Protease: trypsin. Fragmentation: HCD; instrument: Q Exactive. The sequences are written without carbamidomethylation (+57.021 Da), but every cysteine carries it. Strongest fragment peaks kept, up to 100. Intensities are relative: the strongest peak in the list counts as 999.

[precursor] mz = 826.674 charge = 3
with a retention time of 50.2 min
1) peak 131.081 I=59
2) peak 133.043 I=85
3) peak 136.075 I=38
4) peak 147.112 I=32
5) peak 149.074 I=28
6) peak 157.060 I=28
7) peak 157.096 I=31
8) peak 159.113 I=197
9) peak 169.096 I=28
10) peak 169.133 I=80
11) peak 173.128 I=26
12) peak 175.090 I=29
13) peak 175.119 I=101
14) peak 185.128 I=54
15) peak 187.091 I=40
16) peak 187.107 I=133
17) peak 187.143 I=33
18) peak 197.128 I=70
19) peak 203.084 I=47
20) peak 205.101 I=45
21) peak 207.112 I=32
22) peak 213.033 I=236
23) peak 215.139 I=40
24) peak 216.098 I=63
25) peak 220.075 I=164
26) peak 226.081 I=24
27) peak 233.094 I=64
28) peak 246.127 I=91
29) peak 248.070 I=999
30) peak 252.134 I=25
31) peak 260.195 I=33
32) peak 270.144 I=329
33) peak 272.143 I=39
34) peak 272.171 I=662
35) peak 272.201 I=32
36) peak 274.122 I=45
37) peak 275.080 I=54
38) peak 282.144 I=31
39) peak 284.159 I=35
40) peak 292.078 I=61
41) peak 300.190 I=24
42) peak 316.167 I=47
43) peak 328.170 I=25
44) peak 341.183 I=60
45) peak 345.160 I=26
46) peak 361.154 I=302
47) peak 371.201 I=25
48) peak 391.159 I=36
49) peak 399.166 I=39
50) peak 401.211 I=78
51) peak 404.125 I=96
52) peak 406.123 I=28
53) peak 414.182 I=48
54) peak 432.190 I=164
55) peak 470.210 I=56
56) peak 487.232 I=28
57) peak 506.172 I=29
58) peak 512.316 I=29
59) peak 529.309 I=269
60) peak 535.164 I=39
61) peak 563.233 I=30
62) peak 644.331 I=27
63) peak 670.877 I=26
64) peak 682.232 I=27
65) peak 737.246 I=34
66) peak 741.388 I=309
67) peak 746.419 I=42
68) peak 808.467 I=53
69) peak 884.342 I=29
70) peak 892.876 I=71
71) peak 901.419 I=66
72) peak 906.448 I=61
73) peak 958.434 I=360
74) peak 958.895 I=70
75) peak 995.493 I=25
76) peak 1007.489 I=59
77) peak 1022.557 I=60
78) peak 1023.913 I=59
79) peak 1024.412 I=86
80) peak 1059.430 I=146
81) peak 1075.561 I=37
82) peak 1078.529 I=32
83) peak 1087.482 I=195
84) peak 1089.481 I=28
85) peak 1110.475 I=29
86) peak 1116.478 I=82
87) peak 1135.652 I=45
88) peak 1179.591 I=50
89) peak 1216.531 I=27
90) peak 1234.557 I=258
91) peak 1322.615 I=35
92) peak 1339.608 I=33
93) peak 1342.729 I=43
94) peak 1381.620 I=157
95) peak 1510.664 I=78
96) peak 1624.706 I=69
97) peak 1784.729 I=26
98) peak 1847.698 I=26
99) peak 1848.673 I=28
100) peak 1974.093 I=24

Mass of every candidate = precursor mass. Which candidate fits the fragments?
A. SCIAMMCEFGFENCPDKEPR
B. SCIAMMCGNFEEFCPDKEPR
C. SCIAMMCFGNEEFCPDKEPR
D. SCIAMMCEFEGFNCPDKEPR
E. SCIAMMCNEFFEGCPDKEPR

Which one? E, SCIAMMCNEFFEGCPDKEPR. Ion matches (b and y): 17 for A, 17 for B, 17 for C, 17 for D and 22 for E.

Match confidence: near certain
Explained peaks:
248.070  b(2)+
272.171  y(2)+
958.434  y(8)+
741.388  y(6)+
361.154  b(3)+
529.309  y(4)+
1234.557  y(10)+
1087.482  y(9)+
220.075  a(2)+
432.190  b(4)+
1381.620  y(11)+
1059.430  y(17)++
175.119  y(1)+
404.125  CNE internal
246.127  CI-CO internal
1024.412  y(16)++ iso1
133.043  imm C(cam)
401.211  y(3)+
1510.664  y(12)+
892.876  y(14)++
1624.706  y(13)+
901.419  y(7)+
292.078  MC internal
341.183  PDK internal
1023.913  y(16)++
185.128  IA internal
275.080  CN internal
414.182  b(4)-H2O+
316.167  IAM internal
203.084  AM internal
274.122  CI internal
535.164  MCNE internal
391.159  NEF internal
563.233  b(5)+
175.090  AM-CO internal
406.123  MCN internal
644.331  y(5)+
1216.531  y(10)-H2O+
345.160  CIA internal
1784.729  y(14)+
371.201  y(6)++